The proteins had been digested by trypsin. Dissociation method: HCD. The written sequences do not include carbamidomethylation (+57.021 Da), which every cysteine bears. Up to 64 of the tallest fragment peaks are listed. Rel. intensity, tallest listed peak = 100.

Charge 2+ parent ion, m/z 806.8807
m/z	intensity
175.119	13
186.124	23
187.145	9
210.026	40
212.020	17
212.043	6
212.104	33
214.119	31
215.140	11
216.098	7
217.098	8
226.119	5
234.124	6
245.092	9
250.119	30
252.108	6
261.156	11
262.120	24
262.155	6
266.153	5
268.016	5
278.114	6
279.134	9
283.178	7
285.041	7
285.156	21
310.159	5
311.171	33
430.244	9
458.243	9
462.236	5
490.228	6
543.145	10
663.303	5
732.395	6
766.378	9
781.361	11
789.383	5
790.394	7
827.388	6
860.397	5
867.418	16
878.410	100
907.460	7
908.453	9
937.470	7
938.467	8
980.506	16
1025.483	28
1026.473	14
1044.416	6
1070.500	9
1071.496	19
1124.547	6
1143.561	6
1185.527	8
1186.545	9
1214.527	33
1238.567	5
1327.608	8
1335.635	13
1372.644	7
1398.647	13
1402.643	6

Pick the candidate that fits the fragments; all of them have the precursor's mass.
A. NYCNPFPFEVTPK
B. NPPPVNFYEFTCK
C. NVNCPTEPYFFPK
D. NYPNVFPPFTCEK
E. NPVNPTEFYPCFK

Chosen: D (NYPNVFPPFTCEK).

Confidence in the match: 0.99
Annotation: 781.36 [y6], 878.41 [y7], 1025.48 [y8], 1124.55 [y9], 1238.57 [y10], 1335.64 [y11], 278.11 [b2], 860.40 [y7-H2O], 250.12 [a2], 311.17 [PNV internal], 458.24 [PNVF internal]